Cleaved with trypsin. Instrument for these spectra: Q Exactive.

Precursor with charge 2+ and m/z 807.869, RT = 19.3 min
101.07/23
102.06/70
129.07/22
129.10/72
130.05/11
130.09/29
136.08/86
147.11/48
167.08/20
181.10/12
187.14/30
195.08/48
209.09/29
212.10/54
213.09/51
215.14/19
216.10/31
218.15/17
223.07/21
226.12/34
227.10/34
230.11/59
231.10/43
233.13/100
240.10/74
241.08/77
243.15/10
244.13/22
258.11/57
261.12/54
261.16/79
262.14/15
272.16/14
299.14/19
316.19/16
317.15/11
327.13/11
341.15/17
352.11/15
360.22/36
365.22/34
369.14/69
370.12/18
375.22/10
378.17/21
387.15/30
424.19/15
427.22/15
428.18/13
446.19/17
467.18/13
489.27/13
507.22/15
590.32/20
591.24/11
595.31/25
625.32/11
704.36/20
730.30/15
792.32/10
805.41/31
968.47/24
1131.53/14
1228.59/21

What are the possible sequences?
QEEPYYTNTEVNK
Assignment confidence: 99%
Lower-ranked matches: none found

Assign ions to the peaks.
147.11: y1 | 261.16: y2 | 360.22: y3 | 489.27: y4 | 590.32: y5 | 704.36: y6 | 805.41: y7 | 968.47: y8 | 1131.53: y9 | 1228.59: y10 | 258.11: b2 | 387.15: b3 | 129.10: y1-H2O | 130.09: y1-NH3 | 243.15: y2-H2O | 244.13: y2-NH3 | 240.10: b2-H2O | 241.08: b2-NH3 | 369.14: b3-H2O | 370.12: b3-NH3 | 467.18: b4-NH3 | 792.32: b6-H2O | 101.07: a1 | 230.11: a2 | 209.09: int. EP-H2O | 213.09: int. TE-H2O | 216.10: int. TN | 227.10: int. EP | 231.10: int. TE | 233.13: int. PY-CO | 261.12: int. PY | 299.14: int. YY-CO | 317.15: int. TNT | 327.13: int. YY | 424.19: int. PYY | 428.18: int. YYT | 446.19: int. TNTE | 102.06: immonium E | 136.08: immonium Y

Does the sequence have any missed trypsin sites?
It has none.

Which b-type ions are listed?
b2 and b3.